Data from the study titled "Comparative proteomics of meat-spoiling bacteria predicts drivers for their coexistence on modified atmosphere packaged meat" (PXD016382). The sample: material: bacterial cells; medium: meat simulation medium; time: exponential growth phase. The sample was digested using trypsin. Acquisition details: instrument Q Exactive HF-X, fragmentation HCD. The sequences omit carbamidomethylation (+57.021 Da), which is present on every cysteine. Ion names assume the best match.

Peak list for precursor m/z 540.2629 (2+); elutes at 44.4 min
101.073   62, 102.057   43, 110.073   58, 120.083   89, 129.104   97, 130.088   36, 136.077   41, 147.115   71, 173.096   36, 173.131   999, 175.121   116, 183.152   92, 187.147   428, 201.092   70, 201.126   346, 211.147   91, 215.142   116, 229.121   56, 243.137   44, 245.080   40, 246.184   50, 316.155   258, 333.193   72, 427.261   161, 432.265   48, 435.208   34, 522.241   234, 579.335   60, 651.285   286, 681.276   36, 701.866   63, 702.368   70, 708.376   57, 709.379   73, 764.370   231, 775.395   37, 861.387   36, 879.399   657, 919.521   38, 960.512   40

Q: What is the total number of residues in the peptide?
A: Its length is 9 residues.

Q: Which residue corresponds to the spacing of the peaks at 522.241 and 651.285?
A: The gap comes to 129.044. The residue that fits is glutamate (E), residue mass 129.043.

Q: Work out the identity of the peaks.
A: y1 at 175.121 | y3 at 435.208 | y4 at 522.241 | y5 at 651.285 | y6 at 764.370 | y7 at 879.399 | b2 at 201.126 | b3 at 316.155 | y7-H2O at 861.387 | a2 at 173.131 | int. LE-CO at 215.142 | int. LD at 229.121 | int. LE at 243.137 | E immonium at 102.057

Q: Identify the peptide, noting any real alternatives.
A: SLDLESMER
Estimated confidence: 99%
Apparently also in the isolation window: QESQHSPIEFVTGR [z=3] - y3 at 333.193 | y4 at 432.265 | y5 at 579.335 | y6 at 708.376